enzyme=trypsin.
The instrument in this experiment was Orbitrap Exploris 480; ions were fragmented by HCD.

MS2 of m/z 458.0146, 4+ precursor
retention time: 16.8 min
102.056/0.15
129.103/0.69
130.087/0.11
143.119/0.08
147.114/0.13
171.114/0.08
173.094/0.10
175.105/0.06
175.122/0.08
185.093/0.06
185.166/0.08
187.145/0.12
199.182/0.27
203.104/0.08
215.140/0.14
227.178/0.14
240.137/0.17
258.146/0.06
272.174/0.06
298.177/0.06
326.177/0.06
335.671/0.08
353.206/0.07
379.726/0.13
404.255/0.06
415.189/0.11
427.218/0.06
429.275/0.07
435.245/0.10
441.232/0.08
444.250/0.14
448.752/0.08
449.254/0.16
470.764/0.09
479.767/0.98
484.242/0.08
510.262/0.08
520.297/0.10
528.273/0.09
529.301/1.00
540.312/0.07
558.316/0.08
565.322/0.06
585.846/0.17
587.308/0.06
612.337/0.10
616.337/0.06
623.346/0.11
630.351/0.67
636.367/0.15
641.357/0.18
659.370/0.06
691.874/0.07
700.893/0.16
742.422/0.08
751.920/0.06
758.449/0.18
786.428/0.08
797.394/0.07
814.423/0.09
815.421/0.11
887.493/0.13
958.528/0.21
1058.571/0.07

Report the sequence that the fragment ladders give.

Neutral precursor mass: 1828.029 Da, from m/z 458.0146 at charge 4+.

From the C-terminus, the y series, with water plus one proton (19.018) as its origin:
y1 147.114: +128.096 = K
y3 404.255: +257.141 = perhaps E + K, or R + T (order unknown)
y5 630.351: +226.096 = perhaps E + P (order unknown)
y6 758.449: +128.098 = K
y7 887.493: +129.044 = E
y8 958.528: +71.035 = A
Gap from the last y ion to MH+: 870.51 = residues not identified by this step

b-ion series, N-terminus onward, starting at 1.007 (a proton):
b2 227.178: +226.171 = maybe L/I + L/I
b4 429.275: +202.097 = perhaps A + M, or C + V, or T + T (order unknown)
b5 558.316: +129.041 = E
b6 659.370: +101.054 = T

Joining the ladders at b 659.370 and y 958.528: 212.15 = perhaps L/I + V (order unknown)

Reading, N- to C-terminus: <226.171><202.097>ET<212.15>AEK<226.096><257.141>K (unresolved stretches are given as masses).

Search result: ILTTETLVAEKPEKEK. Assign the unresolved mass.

IL accounts for the 226.171 gap (calc. 226.168).
TT accounts for the 202.097 gap (calc. 202.095).
LV accounts for the 212.15 gap (calc. 212.152).
PE accounts for the 226.096 gap (calc. 226.095).
KE accounts for the 257.141 gap (calc. 257.138).
The whole peptide comes to 1828.019 Da, against 1828.029 measured.

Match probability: 99%
Matched peaks: y(1) +K at 147.114, y(3) +KE at 404.255, y(5) +PE at 630.351, y(6) +K at 758.449, y(6)^2 at 379.726, y(7) +E at 887.493, y(7)^2 at 444.250, y(8) +A at 958.528, y(8)^2 at 479.767, y(9)^2 +V at 529.301, y(9)^3 at 353.206, y(10)^2 +L at 585.846, y(11)^2 +T at 636.367, y(12)^2 +E at 700.893, b(2) +IL at 227.178, b(4) +TT at 429.275, b(5) +E at 558.316, b(6) +T at 659.370, y(1)-H2O at 129.103, y(1)-NH3 at 130.087, y(2)-H2O at 258.146, y(5)-H2O at 612.337, y(7)-H2O^2 at 435.245, y(8)-H2O^2 at 470.764, y(9)-H2O^2 at 520.297, y(13)-H2O^2 at 742.422, b(5)-H2O at 540.312, b(6)-H2O at 641.357, a(2) at 199.182, VA-CO internal at 143.119, VA internal at 171.114, TT-H2O internal at 185.093, LT-CO internal at 187.145, TT internal at 203.104, LT internal at 215.140, EKPE internal at 484.242, imm. E at 102.056